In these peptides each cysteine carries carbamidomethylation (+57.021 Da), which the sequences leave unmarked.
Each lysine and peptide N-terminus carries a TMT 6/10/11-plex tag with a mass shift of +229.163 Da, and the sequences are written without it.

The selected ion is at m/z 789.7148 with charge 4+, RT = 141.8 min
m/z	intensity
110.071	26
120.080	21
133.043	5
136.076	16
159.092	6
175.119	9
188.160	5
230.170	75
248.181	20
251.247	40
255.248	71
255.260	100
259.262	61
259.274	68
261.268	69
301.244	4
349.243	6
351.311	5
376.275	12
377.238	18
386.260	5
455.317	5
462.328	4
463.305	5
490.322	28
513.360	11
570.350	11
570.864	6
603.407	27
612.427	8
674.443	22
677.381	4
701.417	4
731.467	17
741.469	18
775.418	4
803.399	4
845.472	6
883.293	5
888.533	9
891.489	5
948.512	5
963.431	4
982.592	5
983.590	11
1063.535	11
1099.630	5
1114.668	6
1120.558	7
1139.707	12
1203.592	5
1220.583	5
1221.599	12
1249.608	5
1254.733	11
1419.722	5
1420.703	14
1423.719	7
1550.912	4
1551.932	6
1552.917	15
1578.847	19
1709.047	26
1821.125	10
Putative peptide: FLLAGCGDGTIIPKN[+0.9840]KGFTTK
Match confidence: 99%
PTMs: deamidation on N15; Formula: C133[13C]16H243N29[15N]4O38S; Calculated mass: 3154.8236 Da; Mass error: +2.1 ppm; Residues the ladder does not order: P13-K14, K16-T20
What each peak is:
| m/z | ion |
|---|---|
| 120.080 | F immonium |
| 133.043 | C(cam) immonium |
| 230.170 | cleaved tag |
| 349.243 | a_1 |
| 376.275 | y_1 |
| 377.238 | b_1 |
| 462.328 | a_2 |
| 490.322 | b_2 |
| 570.350 | y_9+++ |
| 603.407 | b_3 |
| 674.443 | b_4 |
| 677.381 | int N[+0.9840]KGF |
| 731.467 | b_5 |
| 891.489 | b_6 |
| 948.512 | b_7 |
| 1063.535 | b_8 |
| 1120.558 | b_9 |
| 1139.707 | y_6 |
| 1203.592 | b_10-H2O |
| 1221.599 | b_10 |
| 1254.733 | y_7 |
| 1709.047 | y_9 |

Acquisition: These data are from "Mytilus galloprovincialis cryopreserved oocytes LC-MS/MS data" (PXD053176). Biological source: Mytilus galloprovincialis. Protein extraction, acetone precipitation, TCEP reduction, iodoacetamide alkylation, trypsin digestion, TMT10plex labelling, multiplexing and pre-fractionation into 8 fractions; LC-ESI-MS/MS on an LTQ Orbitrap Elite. Conditions of this sample: material: oocytes; multiplexed conditions: seawater control, DMSO 1.5 M, ethylene glycol 1.5 M, each cryoprotectant with flash freezing or monitored slow freezing; fraction: 8. Digestion enzyme: trypsin. Source instrument: LTQ Orbitrap Elite.